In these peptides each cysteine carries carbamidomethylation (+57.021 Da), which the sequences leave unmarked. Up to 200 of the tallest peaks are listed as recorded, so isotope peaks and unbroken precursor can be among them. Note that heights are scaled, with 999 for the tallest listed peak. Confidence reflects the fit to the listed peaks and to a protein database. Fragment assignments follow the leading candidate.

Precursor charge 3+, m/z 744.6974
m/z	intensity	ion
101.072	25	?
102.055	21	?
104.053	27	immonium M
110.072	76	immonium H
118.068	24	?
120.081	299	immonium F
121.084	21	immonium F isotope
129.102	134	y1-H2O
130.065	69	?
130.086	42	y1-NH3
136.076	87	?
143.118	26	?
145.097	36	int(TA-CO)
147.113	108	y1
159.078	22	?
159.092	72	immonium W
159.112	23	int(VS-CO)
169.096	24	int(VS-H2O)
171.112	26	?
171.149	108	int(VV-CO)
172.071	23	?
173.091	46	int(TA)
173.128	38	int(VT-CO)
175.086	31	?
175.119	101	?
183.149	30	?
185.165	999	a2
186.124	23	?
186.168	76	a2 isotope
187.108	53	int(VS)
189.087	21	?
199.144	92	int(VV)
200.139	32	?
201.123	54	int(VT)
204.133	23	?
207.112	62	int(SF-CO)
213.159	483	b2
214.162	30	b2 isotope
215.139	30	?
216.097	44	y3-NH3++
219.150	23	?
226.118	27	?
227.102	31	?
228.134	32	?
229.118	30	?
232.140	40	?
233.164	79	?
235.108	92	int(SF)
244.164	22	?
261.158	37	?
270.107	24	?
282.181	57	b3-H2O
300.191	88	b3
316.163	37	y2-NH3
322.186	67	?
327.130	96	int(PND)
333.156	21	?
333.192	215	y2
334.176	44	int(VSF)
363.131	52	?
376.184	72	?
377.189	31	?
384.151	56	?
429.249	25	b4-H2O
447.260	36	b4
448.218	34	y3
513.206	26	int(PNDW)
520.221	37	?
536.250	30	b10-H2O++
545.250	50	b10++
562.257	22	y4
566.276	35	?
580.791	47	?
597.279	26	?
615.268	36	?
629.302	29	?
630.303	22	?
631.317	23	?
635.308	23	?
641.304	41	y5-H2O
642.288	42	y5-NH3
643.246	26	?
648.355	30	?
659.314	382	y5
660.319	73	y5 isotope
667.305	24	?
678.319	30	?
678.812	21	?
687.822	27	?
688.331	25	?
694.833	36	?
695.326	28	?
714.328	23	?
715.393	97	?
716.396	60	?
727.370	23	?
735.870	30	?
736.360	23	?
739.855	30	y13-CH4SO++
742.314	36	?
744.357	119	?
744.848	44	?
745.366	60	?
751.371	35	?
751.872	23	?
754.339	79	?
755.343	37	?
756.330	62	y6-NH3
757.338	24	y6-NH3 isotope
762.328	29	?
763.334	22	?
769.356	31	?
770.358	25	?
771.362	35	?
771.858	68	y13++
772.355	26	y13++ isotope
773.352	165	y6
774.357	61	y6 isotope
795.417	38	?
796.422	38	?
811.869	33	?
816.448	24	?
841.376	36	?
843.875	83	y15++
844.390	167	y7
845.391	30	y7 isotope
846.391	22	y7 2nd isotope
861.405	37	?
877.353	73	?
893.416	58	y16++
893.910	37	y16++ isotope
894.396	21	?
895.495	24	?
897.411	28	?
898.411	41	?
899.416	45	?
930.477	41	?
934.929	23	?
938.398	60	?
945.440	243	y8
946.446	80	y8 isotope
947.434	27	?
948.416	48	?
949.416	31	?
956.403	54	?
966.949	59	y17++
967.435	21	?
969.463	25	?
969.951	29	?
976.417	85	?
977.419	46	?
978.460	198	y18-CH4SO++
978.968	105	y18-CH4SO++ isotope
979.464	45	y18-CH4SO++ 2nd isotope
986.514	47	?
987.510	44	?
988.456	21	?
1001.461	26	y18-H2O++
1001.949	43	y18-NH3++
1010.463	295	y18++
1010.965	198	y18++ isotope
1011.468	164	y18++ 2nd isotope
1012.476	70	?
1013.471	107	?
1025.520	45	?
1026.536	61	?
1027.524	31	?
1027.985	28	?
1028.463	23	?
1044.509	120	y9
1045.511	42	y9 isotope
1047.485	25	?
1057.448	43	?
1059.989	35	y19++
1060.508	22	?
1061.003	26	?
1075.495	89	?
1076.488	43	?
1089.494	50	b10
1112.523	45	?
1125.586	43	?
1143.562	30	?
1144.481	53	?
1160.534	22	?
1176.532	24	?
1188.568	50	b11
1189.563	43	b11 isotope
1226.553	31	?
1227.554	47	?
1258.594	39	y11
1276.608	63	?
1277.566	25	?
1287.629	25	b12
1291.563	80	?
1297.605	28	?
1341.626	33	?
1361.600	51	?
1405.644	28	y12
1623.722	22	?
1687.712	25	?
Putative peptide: IVSFVGSHM(ox)DVVTANPNDWK
Certainty: secure
Runners-up: n/a
Elemental formula: C99H150N26O31S | Monoisotopic mass: 2231.0681 Da | Precursor mass error: +1.0 ppm | Intensity explained: 59% | Bond coverage: 18 of 19 | Protein's organism: Marchantia polymorpha | Precursor neutral mass: 2231.070 Da

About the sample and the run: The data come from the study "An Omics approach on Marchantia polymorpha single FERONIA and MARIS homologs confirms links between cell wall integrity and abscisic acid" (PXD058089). The sample material stems from Marchantia polymorpha. Sample conditions: run type: fraction series; material: thallus with rhizoids; pooled conditions: Tak-1, Tak-2, Mpfer-1, Mpmri-1; extract: strong cation exchange fractionation; fraction: SCX fraction 8. Enzymatic digestion was performed using trypsin. Spectra were acquired by HCD fragmentation; the instrument was Q Exactive Plus.